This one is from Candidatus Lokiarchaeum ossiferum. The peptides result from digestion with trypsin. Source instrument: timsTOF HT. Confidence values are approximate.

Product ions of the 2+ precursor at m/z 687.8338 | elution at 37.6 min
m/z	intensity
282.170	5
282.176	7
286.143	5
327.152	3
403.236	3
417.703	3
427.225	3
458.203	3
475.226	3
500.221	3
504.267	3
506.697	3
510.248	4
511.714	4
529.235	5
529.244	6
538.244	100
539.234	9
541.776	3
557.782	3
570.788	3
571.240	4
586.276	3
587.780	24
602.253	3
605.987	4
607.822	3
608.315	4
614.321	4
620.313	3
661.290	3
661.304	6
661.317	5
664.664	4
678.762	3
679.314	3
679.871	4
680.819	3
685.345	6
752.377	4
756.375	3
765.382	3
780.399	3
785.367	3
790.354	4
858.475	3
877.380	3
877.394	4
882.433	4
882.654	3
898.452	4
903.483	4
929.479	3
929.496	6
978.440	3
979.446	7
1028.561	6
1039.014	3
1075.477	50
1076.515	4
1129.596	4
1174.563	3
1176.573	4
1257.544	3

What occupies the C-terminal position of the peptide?
Aspartate, i.e. D.

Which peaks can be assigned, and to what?
  475.226 y4
  661.304 y5 +W
  790.354 y6 +E
  877.380 y7 +S
  978.440 y8 +T
  1075.477 y9 +P
  538.244 y9++
  1174.563 y10 +V
  587.780 y10++
  458.203 y4-NH3
  529.235 y9-H2O++
  282.176 b3-H2O
  882.433 b8-H2O
  679.314 p-NH3++
  286.143 PTS internal

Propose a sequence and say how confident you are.
LSVPTSEWQRGD (confidence 0.99)